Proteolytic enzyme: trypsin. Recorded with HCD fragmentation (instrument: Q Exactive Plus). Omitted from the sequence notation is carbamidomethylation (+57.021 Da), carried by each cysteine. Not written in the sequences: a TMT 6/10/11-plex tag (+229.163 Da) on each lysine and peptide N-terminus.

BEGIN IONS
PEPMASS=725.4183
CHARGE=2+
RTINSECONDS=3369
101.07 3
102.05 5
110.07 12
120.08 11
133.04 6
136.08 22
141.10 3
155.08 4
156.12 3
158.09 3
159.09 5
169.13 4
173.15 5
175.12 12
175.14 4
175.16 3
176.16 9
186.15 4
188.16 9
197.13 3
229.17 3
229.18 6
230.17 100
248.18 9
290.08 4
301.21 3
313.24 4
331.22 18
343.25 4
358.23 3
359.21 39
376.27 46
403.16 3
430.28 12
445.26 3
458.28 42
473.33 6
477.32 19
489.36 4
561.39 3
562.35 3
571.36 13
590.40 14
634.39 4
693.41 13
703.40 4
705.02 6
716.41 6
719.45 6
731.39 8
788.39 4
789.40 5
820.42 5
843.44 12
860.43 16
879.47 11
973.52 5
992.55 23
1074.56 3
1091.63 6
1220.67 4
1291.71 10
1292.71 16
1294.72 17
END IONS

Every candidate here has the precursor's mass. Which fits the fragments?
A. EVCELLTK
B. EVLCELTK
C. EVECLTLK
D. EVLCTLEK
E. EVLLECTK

Option B.

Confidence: very high
What each peak is:
102.05,imm. E
133.04,imm. C(cam)
230.17,whole tag
290.08,internal CE
331.22,a1
359.21,b1
376.27,y1
403.16,internal LCE
430.28,a2
458.28,b2
477.32,y2
571.36,b3
590.40,y3
703.40,a4
716.41,precursor-H2O^2
719.45,y4
731.39,b4
860.43,b5
879.47,y5
973.52,b6
992.55,y6
1074.56,b7
1091.63,y7